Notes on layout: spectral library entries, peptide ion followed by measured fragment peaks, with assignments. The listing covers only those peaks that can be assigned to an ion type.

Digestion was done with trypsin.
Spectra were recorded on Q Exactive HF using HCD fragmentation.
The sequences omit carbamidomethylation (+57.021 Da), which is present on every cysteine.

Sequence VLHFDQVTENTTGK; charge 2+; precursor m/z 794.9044
110.071[100] = H immonium
120.080[22] = F immonium
129.102[56] = y1-H2O+
130.085[18] = y1-NH3+
147.112[26] = y1+
186.123[13] = y2-H2O+
200.138[21] = internal QV-CO
204.133[30] = y2+
228.135[40] = internal QV
244.090[11] = internal DQ
251.148[15] = internal LH
257.138[13] = internal HF-CO
285.132[28] = internal HF
305.182[18] = y3+
350.217[67] = b3+
406.224[12] = y4+
520.269[15] = y5+
679.811[10] = y12-H2O++
680.309[12] = y12-NH3++
688.822[39] = y12++
740.372[13] = b6+
750.355[29] = y7+
822.418[10] = b7-NH3+
839.429[14] = b7+
849.430[10] = y8+
977.473[14] = y9+
1092.511[38] = y10+
1239.574[33] = y11+
Match confidence: very strong

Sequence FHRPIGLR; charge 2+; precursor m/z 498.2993
70.066[56] = P immonium
86.097[100] = L/I immonium
110.072[49] = H immonium
112.087[22] = R-NH3 immonium
120.081[31] = F immonium
157.109[7] = y1-H2O+
158.093[17] = y1-NH3+
175.119[77] = y1+
257.139[17] = a2+
285.134[48] = b2+
356.235[8] = y6++
416.251[27] = y7-NH3++
424.207[9] = b3-NH3+
424.765[10] = y7++
441.236[16] = b3+
489.788[23] = parent-NH3++
555.361[84] = y5+
694.438[28] = y6-NH3+
708.393[9] = b6+
793.482[20] = a7+
821.479[9] = b7+
Match confidence: very strong

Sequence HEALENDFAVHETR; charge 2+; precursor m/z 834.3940
120.081[4] = F immonium
157.134[4] = internal AL-CO
175.120[12] = y1+
185.128[5] = internal AL
201.087[6] = internal EA
239.114[44] = a2+
249.098[29] = b2-H2O+
267.109[100] = b2+
276.167[28] = y2+
320.135[45] = b3-H2O+
338.146[34] = b3+
405.211[9] = y3+
423.235[5] = a4+
451.229[15] = b4+
525.241[8] = y4-NH3+
542.267[26] = y4+
580.273[9] = b5+
623.279[9] = b11-H2O++
641.345[10] = y5+
694.317[7] = b6+
712.375[12] = y6+
809.332[6] = b7+
825.383[7] = parent-H2O++
859.443[47] = y7+
974.464[13] = y8+
1027.444[6] = b9+
1071.476[5] = y9-NH3+
1088.510[34] = y9+
1199.537[7] = y10-H2O+
1200.519[5] = y10-NH3+
1217.558[34] = y10+
1330.641[32] = y11+
1384.638[6] = y12-NH3+
1401.677[78] = y12+
1513.681[4] = y13-NH3+
1530.722[27] = y13+
Match confidence: very strong